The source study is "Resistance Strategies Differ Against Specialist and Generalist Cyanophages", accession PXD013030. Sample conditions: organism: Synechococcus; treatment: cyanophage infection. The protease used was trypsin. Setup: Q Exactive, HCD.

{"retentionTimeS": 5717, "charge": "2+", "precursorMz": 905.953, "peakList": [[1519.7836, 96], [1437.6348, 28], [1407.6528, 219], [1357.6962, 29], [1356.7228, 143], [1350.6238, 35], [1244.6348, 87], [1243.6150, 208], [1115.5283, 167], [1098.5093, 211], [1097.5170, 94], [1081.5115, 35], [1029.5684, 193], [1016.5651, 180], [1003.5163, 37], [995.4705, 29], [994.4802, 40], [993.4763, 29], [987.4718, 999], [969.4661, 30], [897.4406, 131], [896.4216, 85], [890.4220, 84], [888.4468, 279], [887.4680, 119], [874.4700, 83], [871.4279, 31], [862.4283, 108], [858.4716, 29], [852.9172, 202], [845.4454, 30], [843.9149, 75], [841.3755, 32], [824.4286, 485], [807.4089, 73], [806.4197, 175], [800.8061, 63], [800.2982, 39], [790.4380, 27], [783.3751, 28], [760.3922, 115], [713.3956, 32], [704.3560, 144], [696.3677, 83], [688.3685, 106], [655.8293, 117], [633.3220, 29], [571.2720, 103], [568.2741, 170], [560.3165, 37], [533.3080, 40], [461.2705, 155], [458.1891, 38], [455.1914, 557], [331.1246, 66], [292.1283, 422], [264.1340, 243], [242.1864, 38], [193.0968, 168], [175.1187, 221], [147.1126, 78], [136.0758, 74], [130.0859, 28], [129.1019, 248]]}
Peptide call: (cam)-YAYLKQPGEAGDSQVK
Estimated probability: 75%
Neutral mass: 1809.891 Da
Marked peaks: y1-H2O at 129.10, y1-NH3 at 130.09, Imm-Y at 136.08, y1 at 147.11, a1 at 193.10, internal-LK at 242.19, a2 at 264.13, b2 at 292.13, internal-DSQ at 331.12, b3 at 455.19, y4 at 461.27, internal-YLKQ at 533.31, b4 at 568.27, y6 at 633.32, b5 at 696.37, y7 at 704.36, y14^2 at 760.39, b14^2 at 783.38, b6-H2O at 806.42, b6-NH3 at 807.41, b6 at 824.43, y9 at 890.42, prec-NH3^2 at 897.44, y10-H2O at 969.47, y10 at 987.47, y11-H2O at 1097.52, y11-NH3 at 1098.51, y11 at 1115.53, y12 at 1243.62, b12 at 1350.62, y13 at 1356.72, y14 at 1519.78